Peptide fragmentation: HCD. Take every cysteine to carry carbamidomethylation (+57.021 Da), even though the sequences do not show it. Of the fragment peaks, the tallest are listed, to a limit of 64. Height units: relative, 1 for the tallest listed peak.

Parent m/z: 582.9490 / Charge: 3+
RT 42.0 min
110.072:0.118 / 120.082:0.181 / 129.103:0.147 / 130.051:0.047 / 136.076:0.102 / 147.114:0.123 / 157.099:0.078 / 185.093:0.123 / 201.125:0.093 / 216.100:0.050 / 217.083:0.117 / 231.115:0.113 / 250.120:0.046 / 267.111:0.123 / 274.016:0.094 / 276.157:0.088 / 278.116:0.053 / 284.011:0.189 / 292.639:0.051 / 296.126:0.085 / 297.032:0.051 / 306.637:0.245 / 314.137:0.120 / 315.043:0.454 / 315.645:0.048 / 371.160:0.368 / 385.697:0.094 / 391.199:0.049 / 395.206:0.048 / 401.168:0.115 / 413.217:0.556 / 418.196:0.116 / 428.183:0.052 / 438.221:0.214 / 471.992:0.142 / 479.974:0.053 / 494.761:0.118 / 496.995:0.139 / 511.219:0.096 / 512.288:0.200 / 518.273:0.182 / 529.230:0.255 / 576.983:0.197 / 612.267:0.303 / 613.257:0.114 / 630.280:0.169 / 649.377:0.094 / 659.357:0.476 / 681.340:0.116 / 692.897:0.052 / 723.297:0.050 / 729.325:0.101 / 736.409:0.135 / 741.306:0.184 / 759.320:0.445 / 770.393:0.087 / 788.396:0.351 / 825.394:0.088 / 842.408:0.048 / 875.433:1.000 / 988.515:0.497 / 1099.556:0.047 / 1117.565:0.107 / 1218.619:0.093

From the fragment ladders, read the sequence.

The precursor ion (m/z 582.9490, charge 3+) has a neutral mass of 1745.825 Da.

y ions: C-terminus first, starting mass water plus a proton (19.018):
y1 147.114: +128.096 = K
y2 276.157: +129.043 = E
y3 413.217: +137.060 = H
y4 512.288: +99.071 = V
y5 659.357: +147.069 = F
y6 788.396: +129.039 = E
y7 875.433: +87.037 = S
y8 988.515: +113.082 = L/I
y9 1117.565: +129.050 = E
y10 1218.619: +101.054 = T
From the end of the y ladder to the whole peptide (MH+): 528.21 = an unassigned stretch

Starting from a proton (1.007), the b series reads from the N-terminus:
b2 185.093: +184.086 = a gap consistent with P + S
b3 314.137: +129.044 = E
b4 401.168: +87.031 = S
b5 529.230: +128.062 = Q
b6 630.280: +101.050 = T
b7 759.320: +129.040 = E

Sequence with mass gaps: [184.086 Da]ESQTELSEFVHEK. Mass does not tell L from I, so L stands for either.

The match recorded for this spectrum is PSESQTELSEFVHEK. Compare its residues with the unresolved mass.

184.086 = PS (calculated 184.085)
The peptide's calculated mass is 1745.811 Da.

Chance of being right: 99%
Peak labels: y(7) (875.433); y(3) (413.217); y(8) (988.515); y(5) (659.357); b(7) (759.320); y(6) (788.396); b(6)-18 (612.267); b(5) (529.230); y(7)(2+) (438.221); y(4) (512.288); b(7)-18 (741.306); F immonium (120.082); b(6) (630.280); y(1)-18 (129.103); y(1) (147.114); b(2) (185.093); int. HE (267.111); b(3) (314.137); y(8)(2+) (494.761); H immonium (110.072); int. SE (217.083); b(4) (401.168); b(6)-17 (613.257); y(9) (1117.565); b(5)-18 (511.219); y(6)-18(2+) (385.697); int. LS (201.125); y(10) (1218.619); y(2) (276.157); y(14)(2+) (825.394); y(6)-18 (770.393); b(3)-18 (296.126); a(2) (157.099); int. SQ (216.100); y(3)-18 (395.206); y(9)-18 (1099.556)